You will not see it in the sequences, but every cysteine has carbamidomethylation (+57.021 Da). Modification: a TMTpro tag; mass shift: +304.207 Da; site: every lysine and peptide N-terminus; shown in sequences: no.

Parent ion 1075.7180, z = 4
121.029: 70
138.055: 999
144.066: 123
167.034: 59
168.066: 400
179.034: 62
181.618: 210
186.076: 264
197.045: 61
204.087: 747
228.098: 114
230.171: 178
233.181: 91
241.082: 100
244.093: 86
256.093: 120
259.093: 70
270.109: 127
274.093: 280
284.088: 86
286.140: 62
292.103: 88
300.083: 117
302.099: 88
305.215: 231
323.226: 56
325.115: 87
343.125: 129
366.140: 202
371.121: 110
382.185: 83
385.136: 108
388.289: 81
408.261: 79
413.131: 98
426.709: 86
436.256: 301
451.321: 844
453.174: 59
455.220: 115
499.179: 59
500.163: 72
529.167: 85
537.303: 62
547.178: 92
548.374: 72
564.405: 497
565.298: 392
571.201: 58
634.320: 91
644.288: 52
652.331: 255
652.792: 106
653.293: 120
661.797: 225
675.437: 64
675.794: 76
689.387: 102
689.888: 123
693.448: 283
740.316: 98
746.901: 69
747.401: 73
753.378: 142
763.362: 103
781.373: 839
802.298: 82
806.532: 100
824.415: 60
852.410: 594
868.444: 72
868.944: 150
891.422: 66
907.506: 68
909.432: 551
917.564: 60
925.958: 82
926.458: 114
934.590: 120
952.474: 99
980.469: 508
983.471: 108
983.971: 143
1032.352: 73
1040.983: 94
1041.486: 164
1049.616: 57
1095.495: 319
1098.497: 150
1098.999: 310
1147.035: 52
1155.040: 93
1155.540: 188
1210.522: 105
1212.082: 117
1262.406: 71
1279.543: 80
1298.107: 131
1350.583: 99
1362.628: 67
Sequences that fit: {"MESEAGADDS[Phospho]AEEGDLLDDDDNEDRGDDQLELK": "99%"}
Molecular formula: C157[13C]14H270N41[15N]4O79PS
Theoretical neutral mass: 4298.8303 Da
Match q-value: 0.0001
Protein's organism: Mus musculus
Peak annotations: 451.321 y1, 564.405 y2, 693.448 y3, 806.532 y4, 934.590 y5, 1049.616 y6, 689.387 y9^2, 746.901 y10^2, 868.444 y12^2, 925.958 y13^2, 983.471 y14^2, 1040.983 y15^2, 1098.497 y16^2, 1155.040 y17^2, 436.256 b1, 565.298 b2, 652.331 b3, 781.373 b4, 852.410 b5, 909.432 b6, 980.469 b7, 1095.495 b8, 1210.522 b9, 675.437 y3-18, 917.564 y5-17, 634.320 b3-18, 763.362 b4-18, 891.422 b6-18, 1279.543 b10-98, 1350.583 b11-98, 408.261 a1, 537.303 a2, 753.378 a4, 824.415 a5, 952.474 a7, 241.082 int(EE-18), 244.093 int(NE), 259.093 int(EE), 286.140 int(GDL), 302.099 int(ADD), 305.215 intact tag, 689.888 y9^2+i, 747.401 y10^2+i, 926.458 y13^2+i, 983.971 y14^2+i, 1041.486 y15^2+i, 1098.999 y16^2+i, 1155.540 y17^2+i

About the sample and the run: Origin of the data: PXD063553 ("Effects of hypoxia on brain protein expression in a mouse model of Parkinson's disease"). Sample organism: Mus musculus. The sample: strain: C57BL/6J; material: substantia nigra; extract: phosphopeptide enrichment (Fe-NTA); method: TMTpro multiplex, Orbitrap LC-MS/MS; mixed conditions: alpha-synuclein monomer or preformed fibril injection, normoxia (21% oxygen) or hypoxia (11% oxygen). Proteins were digested with trypsin. Fragmentation mode: HCD.